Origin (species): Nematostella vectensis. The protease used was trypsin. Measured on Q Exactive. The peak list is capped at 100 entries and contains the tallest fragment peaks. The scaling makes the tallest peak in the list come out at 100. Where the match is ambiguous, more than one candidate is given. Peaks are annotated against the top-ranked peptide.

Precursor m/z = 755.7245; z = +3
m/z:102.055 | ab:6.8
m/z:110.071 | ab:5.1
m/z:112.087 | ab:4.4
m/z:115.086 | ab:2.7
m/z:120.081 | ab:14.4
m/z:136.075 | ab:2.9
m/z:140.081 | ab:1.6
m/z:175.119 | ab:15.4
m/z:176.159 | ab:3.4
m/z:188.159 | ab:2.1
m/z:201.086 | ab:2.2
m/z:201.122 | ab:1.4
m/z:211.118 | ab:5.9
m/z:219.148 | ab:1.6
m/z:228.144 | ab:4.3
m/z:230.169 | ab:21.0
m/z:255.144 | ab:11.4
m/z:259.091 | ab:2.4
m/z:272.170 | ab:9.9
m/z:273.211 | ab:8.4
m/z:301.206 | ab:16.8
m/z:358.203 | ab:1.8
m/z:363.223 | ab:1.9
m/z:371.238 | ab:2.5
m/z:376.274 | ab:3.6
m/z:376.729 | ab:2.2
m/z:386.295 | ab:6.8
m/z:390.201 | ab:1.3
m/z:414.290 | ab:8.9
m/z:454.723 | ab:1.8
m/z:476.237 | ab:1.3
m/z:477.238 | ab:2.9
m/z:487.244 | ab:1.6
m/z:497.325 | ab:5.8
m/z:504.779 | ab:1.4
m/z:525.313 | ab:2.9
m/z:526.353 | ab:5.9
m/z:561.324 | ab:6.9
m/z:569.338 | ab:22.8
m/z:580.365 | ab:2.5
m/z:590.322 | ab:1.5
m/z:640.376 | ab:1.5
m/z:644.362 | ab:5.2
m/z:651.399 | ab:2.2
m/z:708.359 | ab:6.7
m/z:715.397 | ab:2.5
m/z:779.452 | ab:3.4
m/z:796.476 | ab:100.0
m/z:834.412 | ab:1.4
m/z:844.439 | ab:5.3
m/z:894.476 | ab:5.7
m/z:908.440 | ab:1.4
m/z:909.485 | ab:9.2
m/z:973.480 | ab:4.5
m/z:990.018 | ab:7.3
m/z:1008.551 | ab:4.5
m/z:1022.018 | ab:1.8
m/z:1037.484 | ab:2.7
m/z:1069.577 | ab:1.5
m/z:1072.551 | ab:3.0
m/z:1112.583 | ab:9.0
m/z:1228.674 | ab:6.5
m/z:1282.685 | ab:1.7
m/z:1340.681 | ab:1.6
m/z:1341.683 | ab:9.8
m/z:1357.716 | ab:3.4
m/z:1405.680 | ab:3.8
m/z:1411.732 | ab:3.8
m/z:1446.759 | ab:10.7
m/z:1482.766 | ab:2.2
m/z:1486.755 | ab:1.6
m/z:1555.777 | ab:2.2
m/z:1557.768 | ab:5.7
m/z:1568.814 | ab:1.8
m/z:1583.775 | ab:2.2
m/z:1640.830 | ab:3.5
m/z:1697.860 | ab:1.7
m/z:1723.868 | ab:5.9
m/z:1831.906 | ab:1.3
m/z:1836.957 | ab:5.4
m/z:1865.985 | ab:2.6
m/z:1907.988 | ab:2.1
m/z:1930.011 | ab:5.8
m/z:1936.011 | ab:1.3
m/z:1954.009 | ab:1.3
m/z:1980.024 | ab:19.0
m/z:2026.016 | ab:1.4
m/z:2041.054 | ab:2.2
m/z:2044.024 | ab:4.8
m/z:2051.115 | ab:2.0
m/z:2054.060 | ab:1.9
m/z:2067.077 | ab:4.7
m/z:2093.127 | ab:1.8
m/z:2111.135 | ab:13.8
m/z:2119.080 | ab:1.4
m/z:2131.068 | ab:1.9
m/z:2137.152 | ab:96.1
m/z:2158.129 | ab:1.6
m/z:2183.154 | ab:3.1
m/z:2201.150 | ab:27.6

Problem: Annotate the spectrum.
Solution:
y1 175.119
y2 272.170
y3 371.238
y5 569.338
y6(2+) 363.223
y7 796.476
y11 1228.674
y12 1357.716
y13 1486.755
b1 301.206
b2 414.290
b3 561.324
b4 708.359
b6 908.440
b7 1037.484
y2-17 255.144
y7-17 779.452
y8-17 894.476
y10-17 1112.583
y12-17 1340.681
y15-64 1640.830
b3-64 497.325
b4-64 644.362
b5-64 715.397
b6-64 844.439
b7-64 973.480
b8-64 1072.551
b11-64 1405.680
a1 273.211
a2 386.295
immonium E 102.055
immonium R-17 112.087
immonium F 120.081
intact tag 230.169

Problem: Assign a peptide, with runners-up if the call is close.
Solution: (tmt)-ALM(ox)M(ox)AEEVFADARPTVPR [confident]